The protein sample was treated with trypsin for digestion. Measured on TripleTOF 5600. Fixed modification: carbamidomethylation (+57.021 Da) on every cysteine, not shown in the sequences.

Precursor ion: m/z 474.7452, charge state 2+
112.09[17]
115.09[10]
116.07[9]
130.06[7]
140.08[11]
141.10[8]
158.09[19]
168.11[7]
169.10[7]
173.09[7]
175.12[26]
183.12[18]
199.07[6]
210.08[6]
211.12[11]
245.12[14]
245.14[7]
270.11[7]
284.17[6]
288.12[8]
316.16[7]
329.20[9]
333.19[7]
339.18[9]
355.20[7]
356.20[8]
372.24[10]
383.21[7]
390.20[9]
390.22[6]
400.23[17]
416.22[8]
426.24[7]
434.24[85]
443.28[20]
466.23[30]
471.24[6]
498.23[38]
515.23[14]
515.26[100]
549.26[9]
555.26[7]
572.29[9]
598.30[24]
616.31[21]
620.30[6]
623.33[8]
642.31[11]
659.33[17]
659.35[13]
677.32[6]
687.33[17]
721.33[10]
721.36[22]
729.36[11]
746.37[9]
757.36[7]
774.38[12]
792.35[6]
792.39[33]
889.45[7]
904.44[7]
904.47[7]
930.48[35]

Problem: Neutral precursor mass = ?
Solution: The m/z less the proton mass (1.00728), all multiplied by 2, is 947.476 Da.

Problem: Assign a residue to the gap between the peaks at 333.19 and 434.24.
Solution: The step is 101.05; threonine (T) has residue mass 101.05 and matches it.

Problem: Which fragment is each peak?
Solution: 112.09 Imm-R-NH3, 158.09 y(1)-NH3+, 175.12 y(1)+, 211.12 b(2)-NH3+, 245.12 y(2)-NH3+, 270.11 int(TAD-H2O), 288.12 int(TAD), 316.16 y(3)-NH3+, 329.20 b(3)+, 333.19 y(3)+, 372.24 a(4)+, 400.23 b(4)+, 416.22 y(4)-H2O+, 434.24 y(4)+, 466.23 parent-NH3++, 498.23 b(5)-NH3+, 515.26 b(5)+, 549.26 y(5)+, 598.30 b(6)-H2O+, 616.31 b(6)+, 620.30 y(6)+, 687.33 b(7)+, 721.36 y(7)+, 757.36 b(8)-NH3+, 774.38 b(8)+, 792.39 y(8)+

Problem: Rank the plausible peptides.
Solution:
1. RATADTASR, probability 99%

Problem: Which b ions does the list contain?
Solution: b3, b4, b5, b6, b7 and b8.

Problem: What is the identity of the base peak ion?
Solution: The peak at m/z 515.26 is assigned to b(5)+, which represents the first 5 residues (RATAD), charge 1+.